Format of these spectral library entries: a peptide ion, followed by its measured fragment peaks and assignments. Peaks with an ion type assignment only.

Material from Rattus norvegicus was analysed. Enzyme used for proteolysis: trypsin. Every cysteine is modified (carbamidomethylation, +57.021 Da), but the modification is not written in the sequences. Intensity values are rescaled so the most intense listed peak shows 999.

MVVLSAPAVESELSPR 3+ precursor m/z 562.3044
102.055; 489 imm(E) / 104.053; 394 imm(M) / 112.087; 99 imm(R-17) / 158.092; 122 y1-17 /
175.119; 743 y1 / 203.121; 999 a2 / 231.116; 694 b2 / 240.134; 156 internal APA /
255.145; 436 y2-17 / 268.166; 178 internal PAV / 272.172; 350 y2 / 282.181; 140 internal VLS-18 /
300.192; 79 internal VLS / 330.184; 365 b3 / 342.177; 130 y3-17 / 359.204; 454 y3 /
397.209; 51 internal PAVE / 443.270; 51 b4 / 472.288; 653 y4 / 583.324; 141 b6-18 /
601.333; 329 b6 / 688.363; 736 y6 / 799.392; 138 y7-18 / 817.405; 533 y7 /
916.475; 174 y8 / 987.503; 94 y9
Est. probability: 0.99

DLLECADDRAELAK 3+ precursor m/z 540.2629
102.055; 106 imm(E) / 129.102; 999 y1-18 / 130.086; 229 y1-17 / 133.043; 78 imm(C(cam)) /
147.113; 302 y1 / 200.139; 28 y2-18 / 201.123; 767 a2 / 218.150; 114 y2 /
229.118; 202 b2 / 331.234; 20 y3 / 401.724; 18 y7^2 / 403.165; 16 internal LEC /
472.214; 23 internal DRAE / 574.772; 72 y10^2 / 630.287; 29 y11-18^2 / 639.293; 42 y11^2 /
687.413; 15 y6 / 695.834; 39 y12^2 / 802.439; 30 y7 / 917.466; 25 y8 /
988.507; 40 y9 / 1148.532; 34 y10 / 1277.572; 15 y11
Est. probability: 0.99

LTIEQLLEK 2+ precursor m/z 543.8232
101.071; 184 imm(Q) / 101.108; 43 imm(K) / 102.055; 75 imm(E) / 129.102; 816 y1-18 /
130.086; 314 y1-17 / 147.113; 413 y1 / 187.144; 999 a2 / 197.128; 210 b2-18 /
215.139; 481 b2 / 258.145; 159 y2-18 / 276.155; 122 y2 / 310.212; 84 b3-18 /
353.182; 199 internal IEQ-18 / 355.233; 36 internal QLL / 371.193; 344 internal IEQ / 389.239; 173 y3 /
472.241; 47 internal TIEQ / 484.277; 112 internal IEQL / 502.323; 89 y4 / 567.313; 41 b5-18 /
612.370; 38 y5-18 / 613.356; 64 y5-17 / 630.382; 95 y5 / 741.412; 57 y6-18 /
759.425; 225 y6 / 872.509; 164 y7 / 973.552; 80 y8
Est. probability: 0.99